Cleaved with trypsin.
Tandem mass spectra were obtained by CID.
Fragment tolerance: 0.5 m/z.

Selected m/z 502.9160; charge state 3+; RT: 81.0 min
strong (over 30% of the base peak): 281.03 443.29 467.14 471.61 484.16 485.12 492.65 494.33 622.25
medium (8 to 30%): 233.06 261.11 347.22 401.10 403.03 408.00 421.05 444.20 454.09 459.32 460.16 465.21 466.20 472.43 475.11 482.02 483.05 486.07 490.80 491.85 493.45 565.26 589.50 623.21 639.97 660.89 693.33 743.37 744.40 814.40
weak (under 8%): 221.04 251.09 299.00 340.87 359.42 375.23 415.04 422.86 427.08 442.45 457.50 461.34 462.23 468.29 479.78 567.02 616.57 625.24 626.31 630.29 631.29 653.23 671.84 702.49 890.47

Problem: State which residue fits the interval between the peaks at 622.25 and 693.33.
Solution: The step is 71.08; alanine (A) has residue mass 71.04 and matches it.

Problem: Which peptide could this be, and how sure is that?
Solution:
1. DAAATAEALAGGWFR	0.99

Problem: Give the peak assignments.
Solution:
- 565.26: y4
- 622.25: y5
- 693.33: y6
- 347.22: y6++
- 625.24: y12++
- 660.89: y13++
- 630.29: b7
- 814.40: b9
- 408.00: b9++
- 443.29: b10++
- 471.61: b11++
- 623.21: y5 iso1

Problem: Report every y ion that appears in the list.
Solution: y4, y5, y6, y12 and y13.

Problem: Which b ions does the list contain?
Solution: b7, b9, b10 and b11.

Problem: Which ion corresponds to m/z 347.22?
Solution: m/z 347.22 is due to y6++, that is, the last 6 residues (AGGWFR), charge 2+.

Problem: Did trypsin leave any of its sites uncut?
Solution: No missed cleavages.